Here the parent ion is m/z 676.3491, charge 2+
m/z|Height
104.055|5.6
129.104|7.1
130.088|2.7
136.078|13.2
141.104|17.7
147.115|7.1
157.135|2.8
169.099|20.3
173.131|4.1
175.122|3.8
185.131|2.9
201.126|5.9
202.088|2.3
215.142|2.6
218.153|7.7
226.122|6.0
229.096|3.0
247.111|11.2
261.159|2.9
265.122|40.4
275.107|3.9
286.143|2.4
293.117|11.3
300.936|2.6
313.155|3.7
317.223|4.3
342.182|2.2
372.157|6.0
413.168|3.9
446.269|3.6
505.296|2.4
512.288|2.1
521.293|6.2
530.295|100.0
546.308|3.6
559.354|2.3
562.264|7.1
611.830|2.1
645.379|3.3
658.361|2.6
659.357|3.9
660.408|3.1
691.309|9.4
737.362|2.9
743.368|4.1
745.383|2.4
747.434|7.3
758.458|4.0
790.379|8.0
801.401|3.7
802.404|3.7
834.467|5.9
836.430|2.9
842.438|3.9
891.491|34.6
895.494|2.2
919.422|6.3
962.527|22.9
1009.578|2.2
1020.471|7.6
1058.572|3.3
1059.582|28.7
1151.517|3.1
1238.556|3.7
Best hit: EYPAGSSTLEVAK
How sure: 0.99
Modifications: none
Chemical formula: C59H94N14O22
Theoretical neutral mass: 1350.6667 Da
Precursor mass error: +12.5 ppm
Bonds covered: 11 of 12
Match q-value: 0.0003
Protein's organism: Carnobacterium maltaromaticum
Order not fixed by the main ion series: S7-T8
Peak assignments: y1-H2O at 129.104, y1-NH3 at 130.088, imm. Y at 136.078, internal-PA-CO at 141.104, y1 at 147.115, internal-PA at 169.099, y2-NH3 at 201.126, internal-TL at 215.142, y2 at 218.153, internal-PAG at 226.122, a2 at 265.122, b2-H2O at 275.107, b2 at 293.117, internal-PAGS at 313.155, y3 at 317.223, b3-H2O at 372.157, y4 at 446.269, y11-H2O++ at 521.293, y11++ at 530.295, y5 at 559.354, y12++ at 611.830, y7 at 747.434, y8 at 834.467, y9 at 891.491, y10 at 962.527, y11 at 1059.582
Probably co-isolated: ISMTEVEGDNTR (2+), giving y1 at 175.122, b5 at 562.264, y6 at 691.309, b7 at 790.379, y8 at 919.422, y9 at 1020.471, y10 at 1151.517, y11 at 1238.556

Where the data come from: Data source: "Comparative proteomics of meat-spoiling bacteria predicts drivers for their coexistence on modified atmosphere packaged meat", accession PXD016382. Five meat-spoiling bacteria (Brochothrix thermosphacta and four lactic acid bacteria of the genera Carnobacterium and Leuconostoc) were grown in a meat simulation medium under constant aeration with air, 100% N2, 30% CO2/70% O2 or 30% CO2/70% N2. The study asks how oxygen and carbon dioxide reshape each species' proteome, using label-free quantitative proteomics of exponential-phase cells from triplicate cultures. The sample: material: bacterial cells; medium: meat simulation medium; time: exponential growth phase. Peptides were generated by digestion with trypsin. MS/MS on Q Exactive HF-X, fragmentation by HCD.